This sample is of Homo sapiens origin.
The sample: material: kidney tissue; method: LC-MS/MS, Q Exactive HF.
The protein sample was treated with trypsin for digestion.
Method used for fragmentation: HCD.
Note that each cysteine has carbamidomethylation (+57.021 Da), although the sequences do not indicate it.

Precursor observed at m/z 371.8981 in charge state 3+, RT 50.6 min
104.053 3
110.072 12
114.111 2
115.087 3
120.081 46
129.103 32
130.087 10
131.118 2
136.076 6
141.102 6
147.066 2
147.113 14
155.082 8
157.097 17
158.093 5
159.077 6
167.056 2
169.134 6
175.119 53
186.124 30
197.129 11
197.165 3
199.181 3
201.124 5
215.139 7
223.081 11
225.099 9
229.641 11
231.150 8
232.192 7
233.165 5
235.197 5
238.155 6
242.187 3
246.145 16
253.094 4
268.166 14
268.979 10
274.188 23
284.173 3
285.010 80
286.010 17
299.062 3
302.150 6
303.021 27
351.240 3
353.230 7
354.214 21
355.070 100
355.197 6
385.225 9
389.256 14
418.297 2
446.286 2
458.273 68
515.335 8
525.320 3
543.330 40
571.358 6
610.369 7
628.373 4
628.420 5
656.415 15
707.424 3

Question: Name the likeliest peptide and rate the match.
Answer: KIFPGLSPVR (very strong, 99%)

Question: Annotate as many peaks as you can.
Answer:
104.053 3 none
110.072 12 none
114.111 2 none
115.087 3 none
120.081 46 Imm-F
129.103 32 none
130.087 10 none
131.118 2 none
136.076 6 none
141.102 6 none
147.066 2 none
147.113 14 none
155.082 8 none
157.097 17 none
158.093 5 y1-NH3
159.077 6 none
167.056 2 none
169.134 6 none
175.119 53 y1
186.124 30 y3(2+)
197.129 11 none
197.165 3 none
199.181 3 none
201.124 5 none
215.139 7 none
223.081 11 none
225.099 9 none
229.641 11 y4(2+)
231.150 8 none
232.192 7 none
233.165 5 none
235.197 5 none
238.155 6 none
242.187 3 b2
246.145 16 none
253.094 4 none
268.166 14 PGL internal
268.979 10 none
274.188 23 y2
284.173 3 none
285.010 80 none
286.010 17 none
299.062 3 none
302.150 6 FPG internal
303.021 27 none
351.240 3 none
353.230 7 y3-H2O
354.214 21 y3-NH3
355.070 100 none
355.197 6 PGLS internal
385.225 9 none
389.256 14 b3
418.297 2 none
446.286 2 none
458.273 68 y4
515.335 8 a5
525.320 3 b5-H2O
543.330 40 b5
571.358 6 y5
610.369 7 y6-H2O
628.373 4 y6
628.420 5 a6
656.415 15 b6
707.424 3 y7-H2O

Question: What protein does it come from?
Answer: F-actin-uncapping protein LRRC16A (CARMIL1, Q5VZK9), residues 116 to 125.